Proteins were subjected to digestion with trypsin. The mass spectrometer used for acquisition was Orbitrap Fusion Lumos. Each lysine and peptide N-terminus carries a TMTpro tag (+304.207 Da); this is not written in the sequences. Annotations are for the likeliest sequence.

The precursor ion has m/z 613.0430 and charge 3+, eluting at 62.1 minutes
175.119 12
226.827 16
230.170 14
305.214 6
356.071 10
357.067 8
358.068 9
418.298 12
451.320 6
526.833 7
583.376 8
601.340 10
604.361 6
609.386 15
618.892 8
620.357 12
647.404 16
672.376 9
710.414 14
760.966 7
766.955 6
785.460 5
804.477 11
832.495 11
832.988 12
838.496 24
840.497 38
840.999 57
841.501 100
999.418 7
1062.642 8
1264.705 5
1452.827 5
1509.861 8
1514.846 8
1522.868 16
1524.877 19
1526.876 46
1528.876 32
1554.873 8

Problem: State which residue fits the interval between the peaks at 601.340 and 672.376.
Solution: The difference is 71.036, which corresponds to alanine (A), residue mass 71.037.

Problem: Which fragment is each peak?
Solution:
175.119,y1+
601.340,y6+
672.376,y7+
785.460,y8+
609.386,y9++
710.414,y11++
418.298,b1+
620.357,b3+
526.833,b4++
583.376,b5++
618.892,b6++
647.404,b7++
760.966,b9++
305.214,tag ion

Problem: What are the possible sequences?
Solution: ISDKLAGINAAR
Match probability: 0.99

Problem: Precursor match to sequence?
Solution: From the calculated m/z, 613.0432, an error of -0.4 ppm follows.

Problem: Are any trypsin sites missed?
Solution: Number missed: 1, directly after K4.